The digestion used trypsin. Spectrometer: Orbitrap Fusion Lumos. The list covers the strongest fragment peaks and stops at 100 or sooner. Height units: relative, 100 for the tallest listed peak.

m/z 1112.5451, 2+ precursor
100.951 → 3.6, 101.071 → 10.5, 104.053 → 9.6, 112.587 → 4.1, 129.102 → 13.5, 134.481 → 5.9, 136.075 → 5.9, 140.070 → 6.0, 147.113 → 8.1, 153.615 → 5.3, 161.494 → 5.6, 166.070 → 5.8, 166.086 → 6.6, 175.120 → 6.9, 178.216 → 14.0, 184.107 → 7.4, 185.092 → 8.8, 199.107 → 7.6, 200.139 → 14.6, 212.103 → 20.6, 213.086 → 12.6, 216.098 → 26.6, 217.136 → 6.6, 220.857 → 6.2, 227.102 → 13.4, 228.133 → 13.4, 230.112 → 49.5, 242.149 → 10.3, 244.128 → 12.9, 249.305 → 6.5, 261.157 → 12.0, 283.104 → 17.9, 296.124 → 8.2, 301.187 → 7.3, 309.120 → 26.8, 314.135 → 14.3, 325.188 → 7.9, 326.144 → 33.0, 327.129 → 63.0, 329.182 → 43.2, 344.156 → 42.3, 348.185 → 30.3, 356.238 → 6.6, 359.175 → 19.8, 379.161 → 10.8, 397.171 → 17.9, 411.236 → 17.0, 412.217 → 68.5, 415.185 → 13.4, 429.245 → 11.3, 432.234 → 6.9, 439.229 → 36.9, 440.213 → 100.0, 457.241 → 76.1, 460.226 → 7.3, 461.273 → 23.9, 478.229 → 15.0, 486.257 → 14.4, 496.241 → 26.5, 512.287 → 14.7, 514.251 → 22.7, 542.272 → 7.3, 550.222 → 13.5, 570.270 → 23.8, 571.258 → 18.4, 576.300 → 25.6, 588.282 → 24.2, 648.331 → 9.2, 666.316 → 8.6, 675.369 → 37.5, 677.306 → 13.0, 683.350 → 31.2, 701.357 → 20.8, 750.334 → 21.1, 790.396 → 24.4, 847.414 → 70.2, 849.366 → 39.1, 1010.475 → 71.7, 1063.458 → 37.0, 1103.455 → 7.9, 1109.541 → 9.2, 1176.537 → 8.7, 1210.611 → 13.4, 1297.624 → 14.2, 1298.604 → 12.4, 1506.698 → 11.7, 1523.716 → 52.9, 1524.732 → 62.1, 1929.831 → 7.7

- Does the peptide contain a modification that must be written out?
  None to report.

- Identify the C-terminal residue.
  Lysine (K).

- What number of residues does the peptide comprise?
  Peptide length = 20 residues.

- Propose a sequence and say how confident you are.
  QTNLMLPESTVYGDVDLSNK
Assignment confidence: very strong

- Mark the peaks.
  {"147.113": "y1", "261.157": "y2", "348.185": "y3", "461.273": "y4", "576.300": "y5", "675.369": "y6", "790.396": "y7", "847.414": "y8", "1010.475": "y9", "1109.541": "y10", "1210.611": "y11", "1297.624": "y12", "1523.716": "y14", "230.112": "b2", "344.156": "b3", "457.241": "b4", "588.282": "b5", "701.357": "b6", "129.102": "y1-H2O", "244.128": "y2-NH3", "1506.698": "y14-NH3", "212.103": "b2-H2O", "213.086": "b2-NH3", "326.144": "b3-H2O", "327.129": "b3-NH3", "439.229": "b4-H2O", "440.213": "b4-NH3", "570.270": "b5-H2O", "571.258": "b5-NH3", "683.350": "b6-H2O", "101.071": "a1", "429.245": "a4", "199.107": "internal PE-CO", "200.139": "internal NL-CO", "216.098": "internal TN", "227.102": "internal PE", "228.133": "internal NL", "296.124": "internal PES-H2O", "314.135": "internal PES", "329.182": "internal TNL", "359.175": "internal NLM", "415.185": "internal PEST", "514.251": "internal PESTV", "104.053": "imm(M)", "136.075": "imm(Y)", "1524.732": "y14 isotope"}